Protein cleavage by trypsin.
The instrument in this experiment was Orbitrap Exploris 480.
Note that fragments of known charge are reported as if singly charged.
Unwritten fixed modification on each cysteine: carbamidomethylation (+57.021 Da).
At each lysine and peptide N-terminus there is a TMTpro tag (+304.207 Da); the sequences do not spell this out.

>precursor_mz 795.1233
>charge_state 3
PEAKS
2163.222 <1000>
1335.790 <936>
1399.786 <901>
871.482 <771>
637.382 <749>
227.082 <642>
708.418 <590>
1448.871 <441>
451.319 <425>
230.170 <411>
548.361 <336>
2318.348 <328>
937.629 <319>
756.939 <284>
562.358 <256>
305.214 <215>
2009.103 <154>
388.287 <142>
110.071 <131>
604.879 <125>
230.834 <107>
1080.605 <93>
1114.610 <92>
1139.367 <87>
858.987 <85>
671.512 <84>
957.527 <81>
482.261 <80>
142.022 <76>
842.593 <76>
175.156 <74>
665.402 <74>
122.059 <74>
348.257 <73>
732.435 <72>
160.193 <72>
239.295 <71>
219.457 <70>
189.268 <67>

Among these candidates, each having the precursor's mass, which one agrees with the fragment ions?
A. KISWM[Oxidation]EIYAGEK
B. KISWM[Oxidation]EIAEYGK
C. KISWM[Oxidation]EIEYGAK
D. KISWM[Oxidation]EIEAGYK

It is A, KISWM[Oxidation]EIYAGEK. Per candidate, the matched b and y ions number 8 for A, 6 for B, 6 for C and 6 for D.

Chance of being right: 0.99
Assignments:
| m/z | ion |
|---|---|
| 1335.790 | b6-CH4SO |
| 1399.786 | b6 |
| 871.482 | y5 |
| 637.382 | y3 |
| 708.418 | y4 |
| 1448.871 | b7-CH4SO |
| 451.319 | y1 |
| 937.629 | b3 |
| 756.939 | b7^2 |
| 562.358 | b4^2 |
| 305.214 | whole tag |